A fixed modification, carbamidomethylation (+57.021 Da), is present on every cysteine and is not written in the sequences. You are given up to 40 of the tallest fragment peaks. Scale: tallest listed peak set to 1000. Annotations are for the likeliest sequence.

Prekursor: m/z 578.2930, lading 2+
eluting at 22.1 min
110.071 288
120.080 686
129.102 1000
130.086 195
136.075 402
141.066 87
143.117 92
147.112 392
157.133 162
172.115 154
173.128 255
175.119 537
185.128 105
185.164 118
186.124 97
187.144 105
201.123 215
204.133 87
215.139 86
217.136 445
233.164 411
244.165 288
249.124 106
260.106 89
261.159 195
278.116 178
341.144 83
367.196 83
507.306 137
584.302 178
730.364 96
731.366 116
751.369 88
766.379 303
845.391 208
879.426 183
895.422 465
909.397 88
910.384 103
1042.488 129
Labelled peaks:
120.080  immonium F
175.119  y1
233.164  a2
261.159  b2
507.306  y4
766.379  y7
895.422  y8
1042.488  y9
Peptide: LFEGSDGFKR
Certainty: confident
Could also be: n/a
Formula: C52H78N14O16; Theoretical neutral mass: 1154.5720 Da; Precursor mass error: -0.5 ppm; Matched intensity: 32%; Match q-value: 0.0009; Measured neutral mass: 1154.571 Da

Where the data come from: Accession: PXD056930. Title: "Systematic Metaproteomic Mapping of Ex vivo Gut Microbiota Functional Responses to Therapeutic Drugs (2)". The study tests how 312 therapeutic compounds affect the metaproteomes of six ex vivo cultured human gut microbiota, looking at functional redundancy and antimicrobial resistance proteins. This deposit holds two label-free runs from the drug-screen plates. Sample details: organism: human gut metagenome; material: feces (ex vivo cultured gut microbiota). Proteins were subjected to digestion with trypsin. The fragmentation method was HCD, and the measurements were made on Orbitrap Exploris 480.